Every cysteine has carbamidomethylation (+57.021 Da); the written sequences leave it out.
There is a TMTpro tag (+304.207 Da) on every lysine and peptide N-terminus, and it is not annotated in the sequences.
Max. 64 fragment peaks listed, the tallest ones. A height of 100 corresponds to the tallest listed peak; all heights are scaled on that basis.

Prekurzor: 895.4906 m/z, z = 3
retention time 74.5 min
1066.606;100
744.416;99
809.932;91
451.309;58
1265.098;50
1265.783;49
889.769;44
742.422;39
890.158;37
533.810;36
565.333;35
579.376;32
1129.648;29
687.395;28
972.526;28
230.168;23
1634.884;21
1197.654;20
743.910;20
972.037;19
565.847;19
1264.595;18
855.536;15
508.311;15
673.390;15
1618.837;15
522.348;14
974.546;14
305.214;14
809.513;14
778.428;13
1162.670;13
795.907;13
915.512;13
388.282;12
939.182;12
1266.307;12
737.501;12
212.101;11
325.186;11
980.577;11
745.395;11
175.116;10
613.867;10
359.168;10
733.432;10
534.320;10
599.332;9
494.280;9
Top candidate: KFMNPFNMPNLYQK (near certain)
Calculated mass: 2683.4800 Da
Backbone bonds with an ion: 11 of 13
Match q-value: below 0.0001
Precursor neutral mass: 2683.450 Da
Peak annotations: internal NP = 212.101, intact tag = 305.214, internal PNL = 325.186, internal NPF = 359.168, y1 = 451.309, b3^2 = 508.311, y6^2 = 533.810, b4^2 = 565.333, y2 = 579.376, y7^2 = 599.332, b5^2 = 613.867, b6^2 = 687.395, b1 = 737.501, b7^2 = 744.416, y10^2 = 778.428, b8^2 = 809.932, y4 = 855.536, b11^2 = 972.037, y6 = 1066.606, b4 = 1129.648, y7 = 1197.654, b8 = 1618.837

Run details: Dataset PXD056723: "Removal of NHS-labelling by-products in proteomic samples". The study covers Homo sapiens and Bos taurus. Experimental condition: strain: Expi293; material: cell line tryptic peptides; treatment: Tris quench. Enzyme used for proteolysis: trypsin. The fragmentation method was HCD, and the measurements were made on Orbitrap Ascend.